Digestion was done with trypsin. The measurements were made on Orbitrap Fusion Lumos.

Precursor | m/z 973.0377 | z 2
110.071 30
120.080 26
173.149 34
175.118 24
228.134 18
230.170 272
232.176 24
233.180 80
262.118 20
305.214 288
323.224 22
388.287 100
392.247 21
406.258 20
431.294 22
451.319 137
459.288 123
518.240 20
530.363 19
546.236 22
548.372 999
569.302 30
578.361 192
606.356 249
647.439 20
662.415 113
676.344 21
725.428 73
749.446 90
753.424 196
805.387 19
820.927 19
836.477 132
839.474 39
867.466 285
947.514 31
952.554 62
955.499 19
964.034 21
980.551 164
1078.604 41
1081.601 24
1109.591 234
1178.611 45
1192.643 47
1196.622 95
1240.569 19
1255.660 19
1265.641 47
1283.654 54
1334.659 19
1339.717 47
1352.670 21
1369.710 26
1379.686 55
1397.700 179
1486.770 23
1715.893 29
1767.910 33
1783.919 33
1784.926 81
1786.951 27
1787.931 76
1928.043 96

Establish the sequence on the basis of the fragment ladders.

The precursor, m/z 973.0377 with charge state 2+, has neutral mass 1944.061 Da.

y series read C-terminus first; origin at water plus a proton (19.018):
y1 451.319: +432.301 = K(+304.21)
y2 548.372: +97.053 = P
y3 662.415: +114.043 = N
y4 749.446: +87.031 = S
y5 836.477: +87.031 = S
y7 1078.604: +242.127 = tentatively E + L/I, order unknown
y8 1192.643: +114.039 = N
y9 1339.717: +147.074 = F
y10 1486.770: +147.053 = F
Difference between MH+ and the last y ion: 458.30 = tentatively G + P, after taking off the terminal +304.21, order unknown

b ladder as read from the N-terminus, with a proton (1.007) as the base:
b2 459.288: +458.281 = tentatively G + P, after taking off the terminal +304.21, order unknown
b3 606.356: +147.068 = F
b4 753.424: +147.068 = F
b5 867.466: +114.042 = N
b6 980.551: +113.085 = L/I
b7 1109.591: +129.040 = E
b8 1196.622: +87.031 = S
b9 1283.654: +87.032 = S
b10 1397.700: +114.046 = N
From the last b ion to the whole peptide (MH+ - H2O): 529.36 = tentatively K(+304.21) + P, order unknown

These steps get as far as [gap 458.281]FFNLESSNPK[+304.2071], leaving the gaps open. Read L as L or I.

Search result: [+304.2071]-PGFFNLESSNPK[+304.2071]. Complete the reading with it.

458.281 Da is [+304.2071]-PG, whose residues add up to 458.281.
The whole peptide comes to 1944.060 Da, against 1944.061 measured.

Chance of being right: 99%
What each peak is:
* 120.080 = imm F
* 228.134 = int NL
* 262.118 = int FN
* 305.214 = intact tag
* 431.294 = a2
* 451.319 = y1
* 459.288 = b2
* 530.363 = y2-H2O
* 548.372 = y2
* 578.361 = a3
* 606.356 = b3
* 662.415 = y3
* 725.428 = a4
* 749.446 = y4
* 753.424 = b4
* 836.477 = y5
* 839.474 = a5
* 867.466 = b5
* 947.514 = y6-H2O
* 952.554 = a6
* 964.034 = precursor-H2O++
* 980.551 = b6
* 1078.604 = y7
* 1081.601 = a7
* 1109.591 = b7
* 1178.611 = b8-H2O
* 1192.643 = y8
* 1196.622 = b8
* 1255.660 = a9
* 1265.641 = b9-H2O
* 1283.654 = b9
* 1339.717 = y9
* 1369.710 = a10
* 1379.686 = b10-H2O
* 1397.700 = b10
* 1486.770 = y10